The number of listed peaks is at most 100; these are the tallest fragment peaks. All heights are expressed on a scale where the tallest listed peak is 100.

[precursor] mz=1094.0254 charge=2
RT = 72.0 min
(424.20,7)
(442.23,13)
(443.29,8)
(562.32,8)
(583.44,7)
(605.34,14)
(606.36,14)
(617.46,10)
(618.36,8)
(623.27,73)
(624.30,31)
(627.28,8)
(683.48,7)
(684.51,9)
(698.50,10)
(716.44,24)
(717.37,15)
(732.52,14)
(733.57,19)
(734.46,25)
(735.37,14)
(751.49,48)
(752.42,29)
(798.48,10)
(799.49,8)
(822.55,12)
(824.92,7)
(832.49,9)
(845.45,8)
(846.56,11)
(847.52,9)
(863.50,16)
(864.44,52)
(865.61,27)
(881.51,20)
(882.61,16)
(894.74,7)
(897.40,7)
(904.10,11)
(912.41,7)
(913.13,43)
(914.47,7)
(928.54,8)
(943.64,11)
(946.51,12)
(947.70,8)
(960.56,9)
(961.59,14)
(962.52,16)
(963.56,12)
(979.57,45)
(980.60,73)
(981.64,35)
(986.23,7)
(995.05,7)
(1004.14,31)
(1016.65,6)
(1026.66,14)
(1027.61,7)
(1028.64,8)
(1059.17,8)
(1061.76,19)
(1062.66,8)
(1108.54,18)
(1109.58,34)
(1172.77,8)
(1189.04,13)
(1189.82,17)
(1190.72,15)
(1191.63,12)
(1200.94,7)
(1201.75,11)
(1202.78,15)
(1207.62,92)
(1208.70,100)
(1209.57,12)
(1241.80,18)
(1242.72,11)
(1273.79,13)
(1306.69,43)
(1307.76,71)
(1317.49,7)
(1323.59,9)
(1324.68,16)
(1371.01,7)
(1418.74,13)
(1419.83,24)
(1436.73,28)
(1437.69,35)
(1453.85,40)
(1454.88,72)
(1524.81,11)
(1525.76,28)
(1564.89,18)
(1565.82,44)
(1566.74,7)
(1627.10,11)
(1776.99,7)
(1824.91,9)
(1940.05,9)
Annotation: 623.27 (y5+) | 751.49 (y6+) | 864.44 (y7+) | 979.57 (y8+) | 1108.54 (y9+) | 1207.62 (y10+) | 1306.69 (y11+) | 1453.85 (y12+) | 1524.81 (y13+) | 912.41 (y16++) | 562.32 (b5+) | 734.46 (b7+) | 881.51 (b8+) | 980.60 (b9+) | 1208.70 (b11+) | 1323.59 (b12+) | 1436.73 (b13+) | 1564.89 (b14+) | 605.34 (y5-H2O+) | 606.36 (y5-NH3+) | 846.56 (y7-H2O+) | 961.59 (y8-H2O+) | 716.44 (b7-H2O+) | 863.50 (b8-H2O+) | 1418.74 (b13-H2O+) | 962.52 (b9-H2O+ or y8-NH3+) | 624.30 (y5+ 13C) | 735.37 (b7+ 13C) | 752.42 (y6+ 13C) | 865.61 (y7+ 13C) | 981.64 (b9+ 13C) | 1209.57 (b11+ 13C)
Candidate: TFDPTTAFVVEDLKPNTEY - firm
Modified residues: none; Calculated monoisotopic mass: 2186.0419 Da; Mass error: -2.6 ppm; Neutral mass: 2186.036 Da; Order not shown by the fragments: T1-D3, P4-T5, P15-Y19

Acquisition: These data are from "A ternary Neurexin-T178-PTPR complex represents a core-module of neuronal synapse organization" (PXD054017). Organisms in this study: Mus musculus and Rattus norvegicus. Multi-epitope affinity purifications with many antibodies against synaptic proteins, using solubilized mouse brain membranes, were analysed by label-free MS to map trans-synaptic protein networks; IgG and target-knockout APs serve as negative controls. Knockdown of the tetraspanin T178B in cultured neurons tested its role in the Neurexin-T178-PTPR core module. Sample conditions: material: brain membrane fraction; treatment: affinity purification with anti-PTPRS; method: Orbitrap Elite, CID top10. Protease: trypsin. Note that fragmentation was by CID. Expect fragment mass errors of up to 0.5 m/z.